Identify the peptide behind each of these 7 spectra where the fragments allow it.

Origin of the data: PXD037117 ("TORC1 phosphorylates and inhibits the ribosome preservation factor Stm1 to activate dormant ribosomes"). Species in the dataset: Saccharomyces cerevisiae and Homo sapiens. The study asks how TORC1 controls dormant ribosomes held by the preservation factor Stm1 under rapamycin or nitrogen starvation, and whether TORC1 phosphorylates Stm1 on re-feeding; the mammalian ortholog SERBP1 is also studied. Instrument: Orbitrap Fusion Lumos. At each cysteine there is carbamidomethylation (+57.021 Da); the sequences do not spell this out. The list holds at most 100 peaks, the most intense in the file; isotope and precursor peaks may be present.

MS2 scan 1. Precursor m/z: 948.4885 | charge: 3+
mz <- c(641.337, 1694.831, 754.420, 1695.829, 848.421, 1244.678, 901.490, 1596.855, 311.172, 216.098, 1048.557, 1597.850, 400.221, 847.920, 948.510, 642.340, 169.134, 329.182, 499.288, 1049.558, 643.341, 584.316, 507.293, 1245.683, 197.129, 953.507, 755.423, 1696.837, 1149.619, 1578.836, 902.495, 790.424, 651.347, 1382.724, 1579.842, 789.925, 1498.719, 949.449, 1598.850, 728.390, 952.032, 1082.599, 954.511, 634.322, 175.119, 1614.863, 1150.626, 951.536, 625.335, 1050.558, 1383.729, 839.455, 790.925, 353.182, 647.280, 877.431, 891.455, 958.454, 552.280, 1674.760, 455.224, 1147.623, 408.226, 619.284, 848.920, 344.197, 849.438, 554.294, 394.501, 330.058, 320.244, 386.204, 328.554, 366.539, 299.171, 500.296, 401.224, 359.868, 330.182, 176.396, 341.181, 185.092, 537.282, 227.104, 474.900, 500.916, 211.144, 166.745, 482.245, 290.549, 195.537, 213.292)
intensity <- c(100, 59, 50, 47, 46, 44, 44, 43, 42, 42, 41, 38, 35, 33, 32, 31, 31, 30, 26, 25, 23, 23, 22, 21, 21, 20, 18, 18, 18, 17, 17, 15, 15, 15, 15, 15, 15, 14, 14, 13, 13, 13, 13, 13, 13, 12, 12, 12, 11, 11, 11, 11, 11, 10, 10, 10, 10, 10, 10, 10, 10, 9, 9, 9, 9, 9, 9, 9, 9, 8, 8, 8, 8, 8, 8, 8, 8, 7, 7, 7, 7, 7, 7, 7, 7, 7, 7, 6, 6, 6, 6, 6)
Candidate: TNIAVGSPVNPVPVSS[Phospho]PVFFIGPSPQR
Posterior probability: 0.80
Other candidates: TNIAVGSPVNPVPVS[Phospho]SPVFFIGPSPQR (0.20)
These differ only in where the modification sits.
Observed mass: 2842.444 Da
Labelled peaks, assuming the first:
y1 +R 175.119
y5 584.316
y6 +G 641.337
y7 +I 754.420
y8 +F 901.490
y9 +F 1048.557
y10 +V 1147.623
y11 +P 1244.678
y13 +SS[Phospho] 1498.719
y15 +PV 1694.831
y15^2+ 847.920
b2 +TN 216.098
b3 +I 329.182
b4 +A 400.221
b5 +V 499.288
b9 839.455
b10 +N 953.507
b12 +PV 1149.619
y15-98 1596.855
b3-18 311.172
b7-18 625.335
PV-28 internal 169.134
SP internal 185.092
PV internal 197.129
NIA internal 299.171
VGSP internal 341.181
PVF internal 344.197
FFI internal 408.226
VFFI internal 507.293
PVPVSS[Phospho] internal 647.280
b3 isotope 330.182
b4 isotope 401.224
b5 isotope 500.296
y6 isotope 642.340
y6 2nd isotope 643.341
y7 isotope 755.423
y15^2+ isotope 848.421
y15^2+ 2nd isotope 848.920
y8 isotope 902.495
b10 isotope 954.511
y9 isotope 1049.558
y9 2nd isotope 1050.558
b12 isotope 1150.626
y11 isotope 1245.683
y15-98 isotope 1597.850
y15-98 2nd isotope 1598.850
y15 isotope 1695.829
y15 2nd isotope 1696.837

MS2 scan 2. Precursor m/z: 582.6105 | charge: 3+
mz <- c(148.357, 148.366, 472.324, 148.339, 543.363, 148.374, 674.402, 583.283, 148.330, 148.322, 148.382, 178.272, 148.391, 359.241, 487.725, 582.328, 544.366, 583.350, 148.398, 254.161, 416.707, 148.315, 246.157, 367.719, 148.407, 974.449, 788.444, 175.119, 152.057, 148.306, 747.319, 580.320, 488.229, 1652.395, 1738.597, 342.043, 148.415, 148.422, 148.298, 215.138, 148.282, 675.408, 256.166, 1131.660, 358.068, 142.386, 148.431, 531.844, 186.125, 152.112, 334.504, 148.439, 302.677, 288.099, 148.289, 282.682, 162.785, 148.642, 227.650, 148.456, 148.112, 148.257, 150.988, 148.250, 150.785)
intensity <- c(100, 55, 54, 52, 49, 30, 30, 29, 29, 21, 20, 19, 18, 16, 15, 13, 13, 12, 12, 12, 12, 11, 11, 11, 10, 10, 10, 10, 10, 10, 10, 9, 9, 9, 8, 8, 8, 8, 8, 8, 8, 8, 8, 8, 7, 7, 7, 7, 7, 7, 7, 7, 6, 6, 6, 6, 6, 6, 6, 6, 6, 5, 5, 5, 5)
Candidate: RPSS[Phospho]AVS[Phospho]LNMALLAR
Posterior probability: 0.50
Other candidates: RPS[Phospho]SAVS[Phospho]LNMALLAR (0.45)
These differ only in where the modification sits.
Observed mass: 1744.810 Da
Labelled peaks, assuming the first:
y1 +R 175.119
y2 +A 246.157
y3 +L 359.241
y4 +L 472.324
y5 +A 543.363
y6 +M 674.402
y7 +N 788.444
b2 +RP 254.161
b6-98 580.320
b7-98 747.319
b9-98 974.449
b9-98^2+ 487.725
b9-98^2+ isotope 488.229
y5 isotope 544.366
y6 isotope 675.408

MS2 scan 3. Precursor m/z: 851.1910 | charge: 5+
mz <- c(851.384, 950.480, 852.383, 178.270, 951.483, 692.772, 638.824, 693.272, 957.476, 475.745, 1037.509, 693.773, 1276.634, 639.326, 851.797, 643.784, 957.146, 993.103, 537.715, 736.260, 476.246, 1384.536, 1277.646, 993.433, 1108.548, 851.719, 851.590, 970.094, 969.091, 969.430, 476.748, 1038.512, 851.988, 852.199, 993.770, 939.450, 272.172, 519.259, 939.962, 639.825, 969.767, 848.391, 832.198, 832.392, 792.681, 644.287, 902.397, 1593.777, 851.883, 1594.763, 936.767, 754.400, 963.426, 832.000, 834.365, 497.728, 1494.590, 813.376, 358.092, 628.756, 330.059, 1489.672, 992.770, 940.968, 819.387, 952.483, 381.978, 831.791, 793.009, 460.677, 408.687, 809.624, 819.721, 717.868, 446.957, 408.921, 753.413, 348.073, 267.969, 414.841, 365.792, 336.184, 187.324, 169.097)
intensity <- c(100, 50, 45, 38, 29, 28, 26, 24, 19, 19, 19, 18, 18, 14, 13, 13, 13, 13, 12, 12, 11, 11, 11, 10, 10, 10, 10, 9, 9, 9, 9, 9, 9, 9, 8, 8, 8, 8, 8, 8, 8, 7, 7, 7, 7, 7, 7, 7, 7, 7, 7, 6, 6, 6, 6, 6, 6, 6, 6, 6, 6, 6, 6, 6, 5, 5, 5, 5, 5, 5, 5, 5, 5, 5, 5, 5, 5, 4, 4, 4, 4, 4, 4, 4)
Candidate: no confident match
Observed mass: 4250.919 Da

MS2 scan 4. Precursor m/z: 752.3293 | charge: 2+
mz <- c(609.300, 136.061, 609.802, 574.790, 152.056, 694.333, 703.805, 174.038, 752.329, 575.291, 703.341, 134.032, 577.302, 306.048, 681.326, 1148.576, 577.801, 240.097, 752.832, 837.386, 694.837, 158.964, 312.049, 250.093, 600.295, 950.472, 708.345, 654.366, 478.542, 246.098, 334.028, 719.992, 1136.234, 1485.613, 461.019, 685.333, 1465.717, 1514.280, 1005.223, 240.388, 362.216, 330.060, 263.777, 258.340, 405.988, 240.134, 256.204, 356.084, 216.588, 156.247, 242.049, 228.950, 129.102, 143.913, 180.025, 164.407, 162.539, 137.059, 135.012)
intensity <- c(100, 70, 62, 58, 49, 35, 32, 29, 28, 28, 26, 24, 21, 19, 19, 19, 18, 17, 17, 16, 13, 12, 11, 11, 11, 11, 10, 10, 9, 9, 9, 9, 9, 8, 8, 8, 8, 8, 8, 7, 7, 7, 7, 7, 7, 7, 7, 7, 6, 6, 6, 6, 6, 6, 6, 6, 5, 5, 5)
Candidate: no peptide assigned
Observed mass: 1502.644 Da

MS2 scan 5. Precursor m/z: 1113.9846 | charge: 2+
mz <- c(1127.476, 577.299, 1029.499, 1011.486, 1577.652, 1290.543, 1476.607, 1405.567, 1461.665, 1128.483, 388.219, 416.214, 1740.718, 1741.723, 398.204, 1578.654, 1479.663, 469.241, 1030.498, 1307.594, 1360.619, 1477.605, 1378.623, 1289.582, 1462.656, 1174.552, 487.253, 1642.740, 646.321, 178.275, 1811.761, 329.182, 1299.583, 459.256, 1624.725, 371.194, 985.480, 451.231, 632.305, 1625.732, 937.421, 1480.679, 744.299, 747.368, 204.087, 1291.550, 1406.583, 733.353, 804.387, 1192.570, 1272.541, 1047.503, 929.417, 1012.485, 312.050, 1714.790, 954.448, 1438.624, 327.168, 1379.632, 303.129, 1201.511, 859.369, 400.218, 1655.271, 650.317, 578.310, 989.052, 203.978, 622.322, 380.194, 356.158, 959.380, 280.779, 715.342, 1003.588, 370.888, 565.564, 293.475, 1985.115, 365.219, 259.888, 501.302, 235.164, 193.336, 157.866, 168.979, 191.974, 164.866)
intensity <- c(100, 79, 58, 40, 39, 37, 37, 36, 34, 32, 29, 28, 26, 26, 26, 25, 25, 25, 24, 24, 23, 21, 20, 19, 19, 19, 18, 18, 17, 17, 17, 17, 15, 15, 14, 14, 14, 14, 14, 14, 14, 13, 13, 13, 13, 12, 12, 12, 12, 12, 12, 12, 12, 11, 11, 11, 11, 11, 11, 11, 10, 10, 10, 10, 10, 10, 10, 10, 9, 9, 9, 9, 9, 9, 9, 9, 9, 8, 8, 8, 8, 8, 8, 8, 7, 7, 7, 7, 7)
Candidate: ASSGLAYTADYPNATS[Phospho]PDFAK
Posterior probability: 0.99
PTMs: phosphorylation on S16 | Formula: C95H140N23O37P | Share of listed intensity explained: 64% | Observed mass: 2225.955 Da | Residues the ladder does not order: A1-G4, P12-T15, P17-D18, F19-K21
Labelled peaks:
y3 +FAK 365.219
y5 +PD 577.299
y6 +S[Phospho] 744.299
y10 1127.476
y11 +Y 1290.543
y12 +D 1405.567
y13 +A 1476.607
y14 +T 1577.652
y15 +Y 1740.718
y16 +A 1811.761
b4 303.129
b5 +L 416.214
b6 +A 487.253
b7 +Y 650.317
b10 +TAD 937.421
y6-98 646.321
y7-98 747.368
y10-98 1029.499
y11-98 1192.570
y11-18 1272.541
y12-98 1307.594
y13-98 1378.623
y14-98 1479.663
y15-98 1642.740
b5-18 398.204
b6-18 469.241
b7-18 632.305
b8-18 733.353
b9-18 804.387
a5 388.219
a6 459.256
a7 622.322
SGLA internal 329.182
y5 isotope 578.310
y10-98 isotope 1030.498
y10 isotope 1128.483
y11 isotope 1291.550
y13-98 isotope 1379.632
y12 isotope 1406.583
y13 isotope 1477.605
y14-98 isotope 1480.679
y14 isotope 1578.654
y15 isotope 1741.723

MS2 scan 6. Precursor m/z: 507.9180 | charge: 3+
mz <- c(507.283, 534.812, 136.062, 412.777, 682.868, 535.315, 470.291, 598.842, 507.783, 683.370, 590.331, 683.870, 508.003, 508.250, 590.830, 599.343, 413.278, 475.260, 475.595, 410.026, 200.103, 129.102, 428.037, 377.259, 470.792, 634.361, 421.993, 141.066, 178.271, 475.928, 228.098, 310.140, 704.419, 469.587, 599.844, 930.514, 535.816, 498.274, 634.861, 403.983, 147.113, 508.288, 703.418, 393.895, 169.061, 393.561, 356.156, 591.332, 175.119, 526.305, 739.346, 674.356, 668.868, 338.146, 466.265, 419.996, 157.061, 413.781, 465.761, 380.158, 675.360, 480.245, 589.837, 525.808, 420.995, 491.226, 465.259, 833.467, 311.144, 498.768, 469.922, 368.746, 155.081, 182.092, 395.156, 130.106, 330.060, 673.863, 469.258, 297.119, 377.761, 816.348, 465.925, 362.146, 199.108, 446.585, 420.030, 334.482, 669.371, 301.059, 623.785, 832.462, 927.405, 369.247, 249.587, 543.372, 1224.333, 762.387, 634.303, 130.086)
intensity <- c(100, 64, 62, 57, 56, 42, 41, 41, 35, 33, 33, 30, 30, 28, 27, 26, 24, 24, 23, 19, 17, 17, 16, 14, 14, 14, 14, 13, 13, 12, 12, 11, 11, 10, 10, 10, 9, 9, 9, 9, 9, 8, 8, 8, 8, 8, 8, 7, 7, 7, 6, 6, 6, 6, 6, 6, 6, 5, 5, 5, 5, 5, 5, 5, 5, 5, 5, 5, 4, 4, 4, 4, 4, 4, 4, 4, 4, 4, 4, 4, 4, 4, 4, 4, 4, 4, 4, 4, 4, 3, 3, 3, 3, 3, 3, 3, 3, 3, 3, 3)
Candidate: SS[Phospho]AQEDAPIVIRR
Posterior probability: 0.75
Other candidates: S[Phospho]SAQEDAPIVIRR (0.25)
These differ only in where the modification sits.
Observed mass: 1520.732 Da
Labelled peaks, assuming the first:
y1 +R 175.119
y4 +VIR 543.372
y6^2+ +PI 377.259
y7^2+ +A 412.777
y8^2+ +D 470.291
y9^2+ +E 534.812
y10^2+ +Q 598.842
y11^2+ +A 634.361
y6-17^2+ 368.746
y9-18^2+ 525.808
y10-18^2+ 589.837
y10-17^2+ 590.331
y12-98^2+ 668.868
b2-98 157.061
b3-98 228.098
b4-98 356.156
p-98^3+ 475.260
AQ internal 200.103
y6-17^2+ isotope 369.247
y6^2+ isotope 377.761
y7^2+ isotope 413.278
y7^2+ 2nd isotope 413.781
y8^2+ isotope 470.792
p-98^3+ isotope 475.595
p-98^3+ 2nd isotope 475.928
y9^2+ isotope 535.315
y9^2+ 2nd isotope 535.816
y10-17^2+ isotope 590.830
y10-17^2+ 2nd isotope 591.332
y10^2+ isotope 599.343
y10^2+ 2nd isotope 599.844
y11^2+ isotope 634.861
y12-98^2+ isotope 669.371

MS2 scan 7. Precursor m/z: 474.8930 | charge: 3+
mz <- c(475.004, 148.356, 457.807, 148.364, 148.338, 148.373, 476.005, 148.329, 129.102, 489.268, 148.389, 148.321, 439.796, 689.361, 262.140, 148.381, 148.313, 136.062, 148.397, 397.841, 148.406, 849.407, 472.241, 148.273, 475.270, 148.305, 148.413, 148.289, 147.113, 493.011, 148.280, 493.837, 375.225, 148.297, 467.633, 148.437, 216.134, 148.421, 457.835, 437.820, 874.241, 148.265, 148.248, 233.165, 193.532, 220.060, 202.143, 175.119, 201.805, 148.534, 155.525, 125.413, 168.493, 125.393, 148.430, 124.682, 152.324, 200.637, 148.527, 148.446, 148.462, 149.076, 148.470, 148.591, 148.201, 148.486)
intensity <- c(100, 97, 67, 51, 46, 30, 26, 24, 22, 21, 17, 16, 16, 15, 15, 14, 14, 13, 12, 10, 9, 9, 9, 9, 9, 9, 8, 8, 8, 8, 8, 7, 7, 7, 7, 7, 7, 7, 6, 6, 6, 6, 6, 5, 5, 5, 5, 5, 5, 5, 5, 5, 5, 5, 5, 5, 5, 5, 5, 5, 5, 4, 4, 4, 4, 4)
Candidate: not identified
Observed mass: 1421.657 Da